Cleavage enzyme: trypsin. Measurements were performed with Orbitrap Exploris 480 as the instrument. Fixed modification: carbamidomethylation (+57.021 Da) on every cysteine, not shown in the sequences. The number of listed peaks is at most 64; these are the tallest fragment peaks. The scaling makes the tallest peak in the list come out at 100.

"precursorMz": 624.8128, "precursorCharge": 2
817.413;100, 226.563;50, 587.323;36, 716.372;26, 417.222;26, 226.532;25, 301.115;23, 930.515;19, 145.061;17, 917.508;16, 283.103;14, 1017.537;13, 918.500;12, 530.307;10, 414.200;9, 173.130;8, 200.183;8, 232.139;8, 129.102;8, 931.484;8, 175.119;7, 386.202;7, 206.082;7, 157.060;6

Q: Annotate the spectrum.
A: 145.06 b2, 175.12 y1, 232.14 y2, 301.12 b4-18, 414.20 b5-18, 417.22 y4, 530.31 y5, 587.32 y6, 716.37 y7, 817.41 y8, 930.52 y9, 1017.54 y10

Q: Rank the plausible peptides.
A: SGSSITEGIGQGR [0.99]